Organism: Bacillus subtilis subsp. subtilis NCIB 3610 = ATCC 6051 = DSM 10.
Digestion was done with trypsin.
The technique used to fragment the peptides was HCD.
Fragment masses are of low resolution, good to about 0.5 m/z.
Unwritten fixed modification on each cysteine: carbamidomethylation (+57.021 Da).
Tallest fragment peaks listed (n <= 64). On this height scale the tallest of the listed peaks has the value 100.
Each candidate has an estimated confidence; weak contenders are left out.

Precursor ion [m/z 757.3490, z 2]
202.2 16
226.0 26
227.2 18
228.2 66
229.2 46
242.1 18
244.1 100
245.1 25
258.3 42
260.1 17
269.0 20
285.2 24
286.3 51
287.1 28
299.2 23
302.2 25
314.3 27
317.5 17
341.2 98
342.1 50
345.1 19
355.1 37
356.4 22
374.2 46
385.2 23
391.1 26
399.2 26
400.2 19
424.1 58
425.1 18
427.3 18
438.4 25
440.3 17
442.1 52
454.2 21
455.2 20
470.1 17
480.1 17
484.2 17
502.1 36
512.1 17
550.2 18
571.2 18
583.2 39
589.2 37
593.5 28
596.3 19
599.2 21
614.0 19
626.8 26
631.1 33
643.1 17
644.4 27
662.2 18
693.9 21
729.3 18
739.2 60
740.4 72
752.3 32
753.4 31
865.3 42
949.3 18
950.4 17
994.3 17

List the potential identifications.
EDM[+15.9949]QELYFPTPK, probability 99%

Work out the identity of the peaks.
y2 at 244.1 | y3 at 345.1 | y4 at 442.1 | y5 at 589.2 | y6 at 752.3 | y7 at 865.3 | y8 at 994.3 | y2-18 at 226.0 | y5-18 at 571.2 | b4-18 at 502.1 | b5-18 at 631.1

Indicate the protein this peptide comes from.
H2HPP isomerase (bacB, P39639), residues 5 to 16.

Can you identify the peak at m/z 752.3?
The ion y6 gives the peak at m/z 752.3; it corresponds to the last 6 residues (YFPTPK), charge 1+.

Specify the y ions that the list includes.
y2, y3, y4, y5, y6, y7 and y8.